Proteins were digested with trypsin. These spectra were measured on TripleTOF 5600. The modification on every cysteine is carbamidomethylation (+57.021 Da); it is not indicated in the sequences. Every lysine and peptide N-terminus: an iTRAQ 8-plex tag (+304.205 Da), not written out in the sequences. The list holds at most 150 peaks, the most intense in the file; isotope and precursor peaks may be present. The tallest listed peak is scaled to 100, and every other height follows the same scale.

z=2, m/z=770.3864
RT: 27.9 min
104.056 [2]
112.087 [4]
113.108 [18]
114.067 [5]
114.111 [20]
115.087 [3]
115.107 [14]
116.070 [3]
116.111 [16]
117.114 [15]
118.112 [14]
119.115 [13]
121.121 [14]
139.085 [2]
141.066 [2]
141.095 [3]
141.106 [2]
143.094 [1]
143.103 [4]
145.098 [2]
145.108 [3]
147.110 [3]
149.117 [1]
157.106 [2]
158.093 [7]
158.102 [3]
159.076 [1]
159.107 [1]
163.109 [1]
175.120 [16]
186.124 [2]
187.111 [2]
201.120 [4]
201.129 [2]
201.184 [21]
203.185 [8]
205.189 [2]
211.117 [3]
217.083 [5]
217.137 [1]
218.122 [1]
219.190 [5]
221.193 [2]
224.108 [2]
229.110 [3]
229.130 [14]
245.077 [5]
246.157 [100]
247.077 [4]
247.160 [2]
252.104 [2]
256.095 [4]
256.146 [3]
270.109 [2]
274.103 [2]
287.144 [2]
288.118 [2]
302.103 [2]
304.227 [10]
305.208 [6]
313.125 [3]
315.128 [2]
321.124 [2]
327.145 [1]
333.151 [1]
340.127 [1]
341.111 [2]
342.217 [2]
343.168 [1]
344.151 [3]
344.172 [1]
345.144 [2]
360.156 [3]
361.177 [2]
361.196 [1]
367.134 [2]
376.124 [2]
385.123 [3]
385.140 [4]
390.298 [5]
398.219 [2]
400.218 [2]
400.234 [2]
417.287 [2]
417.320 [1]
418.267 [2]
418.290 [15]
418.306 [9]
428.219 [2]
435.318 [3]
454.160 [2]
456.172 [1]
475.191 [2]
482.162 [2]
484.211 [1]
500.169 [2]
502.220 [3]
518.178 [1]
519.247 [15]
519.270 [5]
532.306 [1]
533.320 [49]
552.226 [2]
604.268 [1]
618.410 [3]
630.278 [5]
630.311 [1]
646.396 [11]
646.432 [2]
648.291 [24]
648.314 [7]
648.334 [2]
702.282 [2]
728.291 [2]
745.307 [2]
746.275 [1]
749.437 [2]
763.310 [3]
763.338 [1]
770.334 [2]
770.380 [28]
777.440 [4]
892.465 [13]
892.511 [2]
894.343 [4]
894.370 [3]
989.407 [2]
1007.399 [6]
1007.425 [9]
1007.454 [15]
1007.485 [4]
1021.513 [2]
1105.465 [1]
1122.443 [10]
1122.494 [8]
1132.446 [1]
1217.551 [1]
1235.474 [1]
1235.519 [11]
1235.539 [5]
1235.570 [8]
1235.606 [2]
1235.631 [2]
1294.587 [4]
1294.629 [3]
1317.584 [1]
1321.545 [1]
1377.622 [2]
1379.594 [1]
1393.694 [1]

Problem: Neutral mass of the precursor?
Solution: It is 1538.758 Da, since (m/z − 1.00728) × 2 gives that value.

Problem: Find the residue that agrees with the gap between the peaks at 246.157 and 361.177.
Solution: It works out to 115.020, which fits aspartate (D) (residue mass 115.027).

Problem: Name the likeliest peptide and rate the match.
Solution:
1. LDLMDEGTDAR - 99%

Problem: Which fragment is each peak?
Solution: y1 = 175.120; y2 = 246.157; y3 = 361.177; y5 = 519.247; y6 = 648.291; y7 = 763.310; y8 = 894.370; y9 = 1007.454; y10 = 1122.494; b1 = 418.290; b2 = 533.320; b3 = 646.396; b4 = 777.440; b5 = 892.465; b6 = 1021.513; b9 = 1294.629; y1-H2O = 157.106; y1-NH3 = 158.093; y2-NH3 = 229.130; y3-H2O = 343.168; y3-NH3 = 344.151; y5-NH3 = 502.220; y6-H2O = 630.278; y7-H2O = 745.307; a1 = 390.298; a3 = 618.410; precursor(2+) = 770.380; GT-H2O internal = 141.066; GT internal = 159.076; DE internal = 245.077; EGT-H2O internal = 270.109; GTD internal = 274.103; EGT internal = 288.118; DLM internal = 360.156; M immonium = 104.056; R-NH3 immonium = 112.087; reporter = 113.108; reporter = 114.111; reporter = 115.107; reporter = 116.111; reporter = 117.114; reporter = 118.112; reporter = 119.115; reporter = 121.121; y2 M+1 = 247.160

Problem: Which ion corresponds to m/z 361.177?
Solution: That's y3 at m/z 361.177, in other words the last 3 residues (DAR), charge 1+.